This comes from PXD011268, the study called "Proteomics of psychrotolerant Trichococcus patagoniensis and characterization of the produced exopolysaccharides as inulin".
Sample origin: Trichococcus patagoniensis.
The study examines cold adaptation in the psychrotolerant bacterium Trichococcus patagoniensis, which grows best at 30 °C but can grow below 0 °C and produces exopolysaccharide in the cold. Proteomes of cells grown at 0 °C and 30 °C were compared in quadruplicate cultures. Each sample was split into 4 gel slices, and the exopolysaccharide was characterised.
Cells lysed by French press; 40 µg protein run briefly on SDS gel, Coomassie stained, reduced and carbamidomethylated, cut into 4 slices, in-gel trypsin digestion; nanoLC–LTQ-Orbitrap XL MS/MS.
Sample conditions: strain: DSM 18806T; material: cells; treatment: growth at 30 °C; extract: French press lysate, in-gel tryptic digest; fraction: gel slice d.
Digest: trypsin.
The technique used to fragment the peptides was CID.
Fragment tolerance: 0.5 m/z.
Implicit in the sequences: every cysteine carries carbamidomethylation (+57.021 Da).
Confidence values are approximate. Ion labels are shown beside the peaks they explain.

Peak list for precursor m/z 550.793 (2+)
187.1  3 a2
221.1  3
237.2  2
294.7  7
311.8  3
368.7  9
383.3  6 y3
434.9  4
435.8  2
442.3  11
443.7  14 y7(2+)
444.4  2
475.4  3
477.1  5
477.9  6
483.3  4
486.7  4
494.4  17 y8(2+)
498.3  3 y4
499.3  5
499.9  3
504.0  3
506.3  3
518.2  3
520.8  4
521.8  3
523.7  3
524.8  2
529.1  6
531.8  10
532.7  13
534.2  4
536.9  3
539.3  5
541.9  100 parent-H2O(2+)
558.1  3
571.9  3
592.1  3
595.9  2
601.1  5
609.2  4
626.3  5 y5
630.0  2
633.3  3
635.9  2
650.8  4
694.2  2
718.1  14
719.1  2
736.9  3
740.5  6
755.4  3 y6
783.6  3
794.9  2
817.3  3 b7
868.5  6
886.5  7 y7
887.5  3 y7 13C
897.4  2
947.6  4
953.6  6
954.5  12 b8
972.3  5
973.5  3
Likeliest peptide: LTMEKDVHK
Match confidence: 0.99
Share of listed intensity explained: 44%
Bond coverage: 8 of 8
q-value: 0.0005
From protein: DNA-directed RNA polymerase subunit beta (rpoB, A0A2T5IJE2)